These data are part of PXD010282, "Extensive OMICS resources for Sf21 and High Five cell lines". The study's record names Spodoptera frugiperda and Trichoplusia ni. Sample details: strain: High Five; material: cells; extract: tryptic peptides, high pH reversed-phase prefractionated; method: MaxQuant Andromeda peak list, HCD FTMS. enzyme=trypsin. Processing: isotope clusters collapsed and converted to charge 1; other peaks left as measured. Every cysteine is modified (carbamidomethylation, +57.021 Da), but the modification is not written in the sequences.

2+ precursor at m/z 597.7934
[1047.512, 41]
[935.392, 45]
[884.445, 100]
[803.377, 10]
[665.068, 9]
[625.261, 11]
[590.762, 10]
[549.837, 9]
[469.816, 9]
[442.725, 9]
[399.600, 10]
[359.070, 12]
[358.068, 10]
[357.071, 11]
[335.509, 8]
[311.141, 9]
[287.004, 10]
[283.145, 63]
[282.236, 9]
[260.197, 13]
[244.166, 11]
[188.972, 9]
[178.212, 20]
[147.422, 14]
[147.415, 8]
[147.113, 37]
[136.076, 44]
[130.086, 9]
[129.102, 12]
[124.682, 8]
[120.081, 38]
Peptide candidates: {"FYGEHTAEIK": "fairly high, 90%"}
PTMs: none
Calculated mass: 1193.5717 Da
Observed mass: 1193.572 Da
Order not shown by the fragments: G3-E8
What each peak is: 147.11 y1+ +K | 260.20 y2+ +I | 884.45 y8+ | 442.73 y8++ | 1047.51 y9+ +Y | 311.14 b2+ +FY | 935.39 b8+ | 129.10 y1-H2O+ | 130.09 y1-NH3+ | 283.15 a2+ | 120.08 imm. F | 136.08 imm. Y